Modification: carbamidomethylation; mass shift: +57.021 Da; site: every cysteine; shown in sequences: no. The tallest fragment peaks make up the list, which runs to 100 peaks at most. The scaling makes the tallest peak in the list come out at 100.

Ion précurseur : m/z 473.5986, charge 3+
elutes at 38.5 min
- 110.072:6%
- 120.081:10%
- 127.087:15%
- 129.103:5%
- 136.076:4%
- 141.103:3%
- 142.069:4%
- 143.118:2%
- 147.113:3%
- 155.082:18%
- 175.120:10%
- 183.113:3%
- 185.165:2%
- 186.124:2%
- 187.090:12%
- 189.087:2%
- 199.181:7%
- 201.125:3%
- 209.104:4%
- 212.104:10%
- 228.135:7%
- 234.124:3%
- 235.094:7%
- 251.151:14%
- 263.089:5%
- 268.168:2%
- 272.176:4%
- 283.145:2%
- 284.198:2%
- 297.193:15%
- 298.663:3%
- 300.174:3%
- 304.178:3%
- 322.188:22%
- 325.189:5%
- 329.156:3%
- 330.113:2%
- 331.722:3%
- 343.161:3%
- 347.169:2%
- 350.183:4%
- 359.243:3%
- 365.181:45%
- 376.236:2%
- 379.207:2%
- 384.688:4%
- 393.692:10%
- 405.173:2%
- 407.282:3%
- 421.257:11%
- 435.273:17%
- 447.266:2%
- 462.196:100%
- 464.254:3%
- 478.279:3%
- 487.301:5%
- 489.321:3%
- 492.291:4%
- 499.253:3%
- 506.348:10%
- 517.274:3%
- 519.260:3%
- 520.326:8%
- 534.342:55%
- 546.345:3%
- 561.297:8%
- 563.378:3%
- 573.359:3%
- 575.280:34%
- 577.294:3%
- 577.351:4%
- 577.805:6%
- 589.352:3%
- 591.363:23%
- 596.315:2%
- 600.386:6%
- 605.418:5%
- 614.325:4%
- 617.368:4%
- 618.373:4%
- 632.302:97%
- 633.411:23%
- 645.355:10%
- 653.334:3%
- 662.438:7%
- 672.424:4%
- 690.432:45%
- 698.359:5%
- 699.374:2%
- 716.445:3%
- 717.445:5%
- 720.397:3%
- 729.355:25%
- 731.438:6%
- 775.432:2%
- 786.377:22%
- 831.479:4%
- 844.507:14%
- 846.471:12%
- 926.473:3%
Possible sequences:
1. LHALVVGPGLGRDD 99%
Modified residues: none
Explained intensity: 68%
From protein: ATP-dependent (S)-NAD(P)H-hydrate dehydratase (NAXD, Q8IW45)
Position in protein: 145-158
Protein's organism: Homo sapiens
Neutral mass: 1417.774 Da
Residues whose order the peaks leave open: L1-H2, R12-D14
Interpreted peaks: 110.072 is Imm-H; 127.087 is internal GP-CO; 155.082 is internal GP; 209.104 is internal HA; 212.104 is internal GPG; 228.135 is internal GLG; 251.151 is b2; 268.168 is internal PGL; 284.198 is internal ALV; 304.178 is b3-H2O; 322.188 is b3; 325.189 is internal GPGL; 329.156 is internal GRD; 365.181 is y7²⁺; 384.688 is y8-H2O²⁺; 393.692 is y8²⁺; 405.173 is y3; 421.257 is internal HALV; 435.273 is b4; 462.196 is y4; 506.348 is a5; 534.342 is b5; 575.280 is y5; 577.351 is b12-NH3²⁺; 596.315 is internal PGLGRD; 605.418 is a6; 632.302 is y6; 633.411 is b6; 662.438 is a7; 672.424 is b7-H2O; 690.432 is b7; 729.355 is y7; 786.377 is y8; 844.507 is b9

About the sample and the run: In terms of species, the sample is from Homo sapiens. Fragmentation by HCD.